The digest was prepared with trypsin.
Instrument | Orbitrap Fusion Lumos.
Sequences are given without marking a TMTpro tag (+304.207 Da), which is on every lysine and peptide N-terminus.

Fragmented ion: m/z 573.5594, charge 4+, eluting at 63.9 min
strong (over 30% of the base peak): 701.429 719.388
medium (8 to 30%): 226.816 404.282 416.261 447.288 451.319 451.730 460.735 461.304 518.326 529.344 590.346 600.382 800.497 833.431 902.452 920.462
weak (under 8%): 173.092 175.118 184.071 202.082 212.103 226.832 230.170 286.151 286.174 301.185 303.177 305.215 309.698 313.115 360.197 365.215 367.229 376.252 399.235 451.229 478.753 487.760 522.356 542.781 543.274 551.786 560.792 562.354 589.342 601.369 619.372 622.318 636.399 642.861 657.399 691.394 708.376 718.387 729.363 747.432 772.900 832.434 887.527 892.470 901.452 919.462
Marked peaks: 451.32 = y1 +K, 522.36 = y2 +A, 636.40 = y3 +N, 367.23 = y4 2+ +P, 642.86 = y9 2+, 708.38 = y10 2+ +M, 772.90 = y11 2+ +E, 376.25 = b1 +A, 447.29 = b2 +A, 518.33 = b3 +A, 619.37 = b4 +T, 747.43 = b5 +Q, 305.22 = cleaved tag
Call: AAATQEMTLVDTPNAK with a sodium ion in place of a proton (+21.982 Da) (unlocalised)
Match confidence: 40%